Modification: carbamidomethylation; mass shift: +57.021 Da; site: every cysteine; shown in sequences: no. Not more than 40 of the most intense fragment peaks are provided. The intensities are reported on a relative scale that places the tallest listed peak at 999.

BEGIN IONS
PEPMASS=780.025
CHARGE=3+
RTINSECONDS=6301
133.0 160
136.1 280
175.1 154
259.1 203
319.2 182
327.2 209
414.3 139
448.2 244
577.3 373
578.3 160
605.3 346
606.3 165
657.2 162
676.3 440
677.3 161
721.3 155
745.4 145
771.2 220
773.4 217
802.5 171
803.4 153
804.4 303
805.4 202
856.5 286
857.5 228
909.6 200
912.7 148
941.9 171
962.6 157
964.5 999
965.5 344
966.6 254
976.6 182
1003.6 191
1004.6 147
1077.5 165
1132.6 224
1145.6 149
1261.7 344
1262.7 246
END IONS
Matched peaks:
* 319.2 = y3 +GDK
* 448.2 = y4 +E
* 577.3 = y5 +E
* 676.3 = y6 +V
* 804.4 = y7 +Q
* 964.5 = y8 +C
* 1077.5 = y9 +L
* 605.3 = b5
* 773.4 = b7 +PA
* 1003.6 = b9 +TE
* 1132.6 = b10 +E
* 1261.7 = b11 +E
* 856.5 = b8-H2O
* 745.4 = a7
* 578.3 = y5 M+1
* 606.3 = b5 M+1
* 677.3 = y6 M+1
* 805.4 = y7 M+1
* 965.5 = y8 M+1
* 1004.6 = b9 M+1
* 1262.7 = b11 M+1
Best hit: FPVFNPATEEELCQVEEGDK (confidence 99%)
Molecular formula: C102H152N24O37S
Share of listed intensity explained: 63%
Bond coverage: 11 of 19
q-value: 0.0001
Protein match: Aldehyde dehydrogenase 1A1 (ALDH1A1, P00352)
Protein positions: 38-57
Neutral mass: 2337.053 Da
Residues the ladder does not order: F1-N5, P6-A7, T8-E9, G18-K20

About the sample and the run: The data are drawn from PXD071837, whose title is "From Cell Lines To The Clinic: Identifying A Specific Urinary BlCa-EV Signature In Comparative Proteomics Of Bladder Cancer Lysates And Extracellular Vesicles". organism=Homo sapiens. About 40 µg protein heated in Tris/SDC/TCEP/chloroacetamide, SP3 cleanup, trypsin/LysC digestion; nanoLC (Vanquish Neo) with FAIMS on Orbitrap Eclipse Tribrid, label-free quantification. Enzymatic digestion was performed using trypsin. The fragmentation method was HCD, and the measurements were made on Orbitrap Eclipse. Low-resolution MS/MS; allow 0.5 m/z on fragment masses.